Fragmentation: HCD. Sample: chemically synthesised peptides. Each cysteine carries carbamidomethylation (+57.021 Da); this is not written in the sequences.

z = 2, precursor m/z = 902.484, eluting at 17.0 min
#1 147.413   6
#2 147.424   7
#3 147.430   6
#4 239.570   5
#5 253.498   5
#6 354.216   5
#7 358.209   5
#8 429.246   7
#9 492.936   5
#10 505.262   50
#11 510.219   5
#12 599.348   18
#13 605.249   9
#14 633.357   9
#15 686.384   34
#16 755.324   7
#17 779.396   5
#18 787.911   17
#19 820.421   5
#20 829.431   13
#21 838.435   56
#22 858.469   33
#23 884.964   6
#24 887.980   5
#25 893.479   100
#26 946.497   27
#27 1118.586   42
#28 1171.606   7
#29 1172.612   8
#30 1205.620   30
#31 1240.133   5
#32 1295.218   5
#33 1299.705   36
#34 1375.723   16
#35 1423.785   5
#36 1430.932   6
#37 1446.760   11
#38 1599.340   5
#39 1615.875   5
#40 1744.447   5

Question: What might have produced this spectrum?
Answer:
1. KTQAGLSPYPQKPSSSK, firm, 99%

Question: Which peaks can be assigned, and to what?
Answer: prec-H2O^2+ (893.48), y16^2+ (838.44), y5 (505.26), y10 (1118.59), b12 (1299.71), b7 (686.38), y8 (858.47), y11 (1205.62), b9 (946.50), b6 (599.35), y15^2+ (787.91), y13 (1375.72), b16^2+ (829.43), y14 (1446.76), y6 (633.36), b11 isotope (1172.61), b4 (429.25), b11 (1171.61), b16-H2O^2+ (820.42), b3 (358.21), internal PQK (354.22), y15-NH3^2+ (779.40)

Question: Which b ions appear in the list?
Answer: b3, b4, b6, b7, b9, b11, b12 and b16.

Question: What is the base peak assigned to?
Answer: That peak, m/z 893.479, is prec-H2O^2+: the whole peptide after loss of water.

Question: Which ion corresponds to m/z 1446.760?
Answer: m/z 1446.760 corresponds to y14, i.e. the last 14 residues (AGLSPYPQKPSSSK), charge 1+.

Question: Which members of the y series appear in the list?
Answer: y5, y6, y8, y10, y11, y13, y14, y15 and y16.